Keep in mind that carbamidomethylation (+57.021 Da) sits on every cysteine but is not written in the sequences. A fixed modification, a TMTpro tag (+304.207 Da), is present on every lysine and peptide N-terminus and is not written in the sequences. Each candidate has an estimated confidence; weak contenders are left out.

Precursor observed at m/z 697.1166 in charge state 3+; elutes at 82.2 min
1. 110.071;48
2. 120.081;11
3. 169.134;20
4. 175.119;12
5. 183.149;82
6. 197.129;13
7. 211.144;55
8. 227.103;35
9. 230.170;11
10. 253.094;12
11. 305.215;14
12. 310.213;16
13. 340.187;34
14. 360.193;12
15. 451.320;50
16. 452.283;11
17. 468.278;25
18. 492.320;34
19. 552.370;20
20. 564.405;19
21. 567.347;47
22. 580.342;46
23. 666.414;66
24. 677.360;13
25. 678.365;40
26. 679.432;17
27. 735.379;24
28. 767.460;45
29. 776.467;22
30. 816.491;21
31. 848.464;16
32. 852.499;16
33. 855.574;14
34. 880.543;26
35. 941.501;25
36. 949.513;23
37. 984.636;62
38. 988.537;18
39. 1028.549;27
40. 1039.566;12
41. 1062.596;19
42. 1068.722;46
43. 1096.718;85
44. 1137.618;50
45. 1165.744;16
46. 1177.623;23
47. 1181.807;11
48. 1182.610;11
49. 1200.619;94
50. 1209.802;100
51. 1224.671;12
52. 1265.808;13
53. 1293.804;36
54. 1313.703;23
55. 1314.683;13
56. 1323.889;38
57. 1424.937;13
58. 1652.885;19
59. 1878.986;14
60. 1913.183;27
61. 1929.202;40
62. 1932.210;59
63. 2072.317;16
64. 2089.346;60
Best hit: RLPALQILLTNTK (99%)
Mods: only the fixed ones
Formula: C83[13C]14H171N21[15N]4O24
Precursor mass error: -0.0 ppm
Share of listed intensity explained: 29%
Backbone bonds with an ion: 8 of 12
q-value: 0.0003
Residues whose order the peaks leave open: R1-L5
Fragment annotation: 305.215: intact tag | 451.320: y1 | 492.320: b6 2+ | 552.370: y2 | 666.414: y3 | 767.460: y4 | 855.574: b5 | 880.543: y5 | 1068.722: a7 | 1096.718: b7 | 1181.807: a8 | 1209.802: b8 | 2089.346: precursor
Likely interfering peptide: FQPVHDLTIGVEFGAR (3+, m/z 697.38): 175.119: y1 | 580.342: b2 | 735.379: y7 | 776.467: b4 | 848.464: y8 | 949.513: y9 | 1028.549: b6 | 1062.596: y10 | 1177.623: y11 | 1314.683: y12

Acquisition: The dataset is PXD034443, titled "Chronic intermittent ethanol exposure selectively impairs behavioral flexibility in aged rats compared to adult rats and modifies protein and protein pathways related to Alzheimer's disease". Source organism: Rattus norvegicus. Sample details: material: hippocampus; time: aged (70 weeks old at start); tmt mix: ethanol gavage and water gavage rats; fraction: 7. Protein digestion was performed with trypsin. Data were collected on Q Exactive HF.